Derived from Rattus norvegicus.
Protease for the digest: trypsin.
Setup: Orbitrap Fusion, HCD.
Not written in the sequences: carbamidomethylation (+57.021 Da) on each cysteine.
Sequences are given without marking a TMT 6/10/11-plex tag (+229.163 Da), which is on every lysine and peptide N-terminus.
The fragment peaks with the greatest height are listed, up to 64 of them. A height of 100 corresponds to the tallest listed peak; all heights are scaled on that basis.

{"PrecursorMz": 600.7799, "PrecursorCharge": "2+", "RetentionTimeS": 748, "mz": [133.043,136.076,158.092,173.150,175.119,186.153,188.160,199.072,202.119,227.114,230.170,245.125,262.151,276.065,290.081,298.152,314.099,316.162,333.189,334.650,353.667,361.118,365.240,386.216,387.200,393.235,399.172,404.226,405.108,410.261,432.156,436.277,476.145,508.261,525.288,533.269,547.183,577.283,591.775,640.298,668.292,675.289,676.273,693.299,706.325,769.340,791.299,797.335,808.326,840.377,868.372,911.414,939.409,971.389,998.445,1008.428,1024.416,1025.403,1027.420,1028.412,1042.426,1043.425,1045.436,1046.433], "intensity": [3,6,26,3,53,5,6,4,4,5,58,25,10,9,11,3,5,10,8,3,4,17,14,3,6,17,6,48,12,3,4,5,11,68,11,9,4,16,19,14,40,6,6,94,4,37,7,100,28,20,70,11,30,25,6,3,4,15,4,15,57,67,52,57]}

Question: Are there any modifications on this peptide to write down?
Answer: Modifications to report: none.

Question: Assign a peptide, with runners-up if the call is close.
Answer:
1) YDCEAASR (0.99)

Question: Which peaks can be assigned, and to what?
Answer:
ion	m/z
immonium C(cam)	133.043
immonium Y	136.076
y1-17	158.092
y1	175.119
whole tag	230.170
y2-17	245.125
y2	262.151
int(DC)	276.065
int(CE)	290.081
y3-17	316.162
y3	333.189
int(CEA)	361.118
a1	365.240
y4-18	386.216
y4-17	387.200
b1	393.235
y4	404.226
int(DCE)	405.108
int(CEAA)	432.156
int(DCEA)	476.145
b2	508.261
y5	533.269
p-18^2	591.775
a3	640.298
b3	668.292
y6-18	675.289
y6-17	676.273
y6	693.299
a4	769.340
y7-17	791.299
b4	797.335
y7	808.326
a5	840.377
b5	868.372
a6	911.414
b6	939.409
b7-18	1008.428